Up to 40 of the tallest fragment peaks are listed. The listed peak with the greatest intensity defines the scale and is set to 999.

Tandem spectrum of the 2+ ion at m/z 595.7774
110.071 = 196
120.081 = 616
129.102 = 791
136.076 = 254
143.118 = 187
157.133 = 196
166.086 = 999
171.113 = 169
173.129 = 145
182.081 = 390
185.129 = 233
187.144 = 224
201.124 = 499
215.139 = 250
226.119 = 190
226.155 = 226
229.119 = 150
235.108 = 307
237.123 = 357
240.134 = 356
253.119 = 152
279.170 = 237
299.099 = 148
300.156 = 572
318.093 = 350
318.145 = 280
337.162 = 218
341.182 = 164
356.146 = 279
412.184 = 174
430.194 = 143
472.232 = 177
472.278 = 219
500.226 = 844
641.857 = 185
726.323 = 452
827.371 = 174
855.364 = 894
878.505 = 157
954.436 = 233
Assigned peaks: 166.09 y1 +F | 237.12 y2 +A | 337.16 b3 +HAQ | 500.23 b4 +Y | 726.32 b6 +PE | 855.36 b7 +E | 954.44 b8 +V | 472.23 a4 | 827.37 a7 | 300.16 internal EVA | 356.15 internal PEE | 110.07 imm H | 120.08 imm F | 136.08 imm Y
Sequence: HAQYPEEVAF, probability 99%
Molecular formula: C55H75N13O17; Monoisotopic mass: 1189.5404 Da; Mass error: -0.1 ppm; Bonds covered: 6 of 9; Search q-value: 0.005; Source protein: Probable 3-hydroxyacyl-CoA dehydrogenase B0272.3 (B0272.3, P41938); Protein's organism: Caenorhabditis elegans

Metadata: organism=Caenorhabditis elegans. Experimental condition: strain: syp-4::ha(ie29); gfp::cosa-1(meIs8); genotype: HA-tagged SYP-4, GFP-tagged COSA-1; material: meiotic nuclei from germline; time: young adult (48 hours after L1); medium: peptone-enriched nematode growth medium with E. coli OP50; treatment: bait: anti-HA antibody (SYP-4::HA); extract: anti-HA immunoprecipitation, in-gel digestion. The protein sample was treated with chymotrypsin for digestion.